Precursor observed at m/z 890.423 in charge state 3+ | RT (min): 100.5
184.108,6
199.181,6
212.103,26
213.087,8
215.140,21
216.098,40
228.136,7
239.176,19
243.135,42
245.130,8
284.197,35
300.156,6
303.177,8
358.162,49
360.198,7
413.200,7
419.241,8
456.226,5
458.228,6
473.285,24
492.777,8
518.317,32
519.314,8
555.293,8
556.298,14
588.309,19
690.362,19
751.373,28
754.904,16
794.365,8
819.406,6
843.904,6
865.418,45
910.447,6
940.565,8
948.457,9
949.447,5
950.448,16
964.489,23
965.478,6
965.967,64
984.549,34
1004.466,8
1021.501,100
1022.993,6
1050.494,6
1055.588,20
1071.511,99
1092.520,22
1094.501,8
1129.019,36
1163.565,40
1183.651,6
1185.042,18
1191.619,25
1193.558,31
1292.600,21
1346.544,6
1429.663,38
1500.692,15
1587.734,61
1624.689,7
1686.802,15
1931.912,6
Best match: GIIEDPNPFVSAHEAAAMEGDIMVR
Certainty: probable, 90%
Modifications: none | Formula: C115H181N31O38S2 | Bonds covered: 17 of 24 | Source protein: TRAP transporter small permease protein (Pden_1565, A1B2C1) | Protein positions: 166-190 | Organism: Paracoccus denitrificans | Measured neutral mass: 2668.247 Da | Residues whose order the peaks leave open: G1-I3, P8-F9, G20-D21, I22-R25
Fragment matches: 184.108 (PN-CO internal); 212.103 (PN internal); 213.087 (DP internal); 215.140 (IE-CO internal); 243.135 (IE internal); 245.130 (PF internal); 284.197 (b3); 358.162 (IED internal); 456.226 (PNPF internal); 518.317 (y4); 555.293 (PNPFV internal); 690.362 (y6); 794.365 (y15^2); 819.406 (y7); 843.904 (y16^2); 950.448 (y8); 965.478 (b9-H2O); 965.967 (y18^2); 1004.466 (y9-NH3); 1021.501 (y9); 1022.993 (y19^2); 1071.511 (y20^2); 1092.520 (y10); 1129.019 (y21^2); 1163.565 (y11); 1185.042 (y22-NH3^2); 1193.558 (y22^2); 1292.600 (y12); 1429.663 (y13); 1500.692 (y14); 1587.734 (y15); 1686.802 (y16)
Probable co-eluting peptide: TNLEAYIANNDRDSNETDNAFGIGVNYDLGGAR (4+), giving 216.098 (b2); 303.177 (y3); 360.198 (y4); 458.228 (b4); 473.285 (y5); 588.309 (y6); 751.373 (y7); 865.418 (y8); 964.489 (y9); 1191.619 (y12)

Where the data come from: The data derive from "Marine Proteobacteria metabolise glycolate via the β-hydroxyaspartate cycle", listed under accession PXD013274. The sample originates from Paracoccus denitrificans PD1222. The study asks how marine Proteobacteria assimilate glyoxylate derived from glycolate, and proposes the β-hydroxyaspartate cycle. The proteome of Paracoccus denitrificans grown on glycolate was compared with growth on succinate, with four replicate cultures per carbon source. The sample: strain: PD1222; material: cells; time: mid-exponential phase; extract: SDS lysate, tryptic peptides (SP3). Peptides were generated by digestion with trypsin. Instrument for these spectra: Q Exactive.